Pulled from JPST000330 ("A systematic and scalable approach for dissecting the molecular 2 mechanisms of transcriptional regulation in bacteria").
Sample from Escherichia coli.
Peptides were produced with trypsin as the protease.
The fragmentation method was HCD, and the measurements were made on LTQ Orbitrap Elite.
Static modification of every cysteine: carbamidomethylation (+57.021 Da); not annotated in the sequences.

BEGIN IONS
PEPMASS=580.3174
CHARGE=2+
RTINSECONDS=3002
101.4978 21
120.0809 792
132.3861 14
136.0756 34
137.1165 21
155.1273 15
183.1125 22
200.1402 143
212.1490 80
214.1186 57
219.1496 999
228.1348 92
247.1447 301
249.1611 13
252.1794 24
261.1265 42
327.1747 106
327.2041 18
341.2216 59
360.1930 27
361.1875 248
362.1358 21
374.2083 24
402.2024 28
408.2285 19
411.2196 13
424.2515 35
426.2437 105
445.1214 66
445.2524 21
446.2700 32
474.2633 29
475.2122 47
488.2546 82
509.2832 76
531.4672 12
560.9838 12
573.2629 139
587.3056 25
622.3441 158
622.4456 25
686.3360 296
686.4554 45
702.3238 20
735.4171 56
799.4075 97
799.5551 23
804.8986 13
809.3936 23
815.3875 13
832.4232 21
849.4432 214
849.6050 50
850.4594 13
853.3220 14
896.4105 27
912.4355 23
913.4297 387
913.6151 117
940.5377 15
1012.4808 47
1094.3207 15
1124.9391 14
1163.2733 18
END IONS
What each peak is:
| m/z | ion |
|---|---|
| 120.0809 | imm. F |
| 137.1165 | y1-H2O |
| 155.1273 | y1 |
| 200.1402 | internal NI-CO |
| 212.1490 | y2 |
| 214.1186 | internal VN |
| 219.1496 | a2 |
| 228.1348 | internal NI |
| 247.1447 | b2 |
| 261.1265 | internal LM(ox) |
| 327.1747 | y3 |
| 327.2041 | internal VNI |
| 341.2216 | internal NIL |
| 360.1930 | internal LM(ox)V |
| 361.1875 | b3 |
| 362.1358 | internal M(ox)VD |
| 374.2083 | internal ILM(ox) |
| 408.2285 | y4-H2O |
| 426.2437 | y4 |
| 446.2700 | a4 |
| 474.2633 | b4 |
| 488.2546 | internal NILM(ox) |
| 509.2832 | y5-CH4SO |
Sequence: FVNILM(ox)VDGK(+8) (confidence 99%)
Chemical formula: C46[13C]6H86N10[15N]2O15S | Theoretical neutral mass: 1158.6198 Da | Precursor mass error: +0.4 ppm | Backbone bonds with an ion: 7 of 9 | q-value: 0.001 | Observed mass: 1158.620 Da | Order not shown by the fragments: F1-V2, L5-M6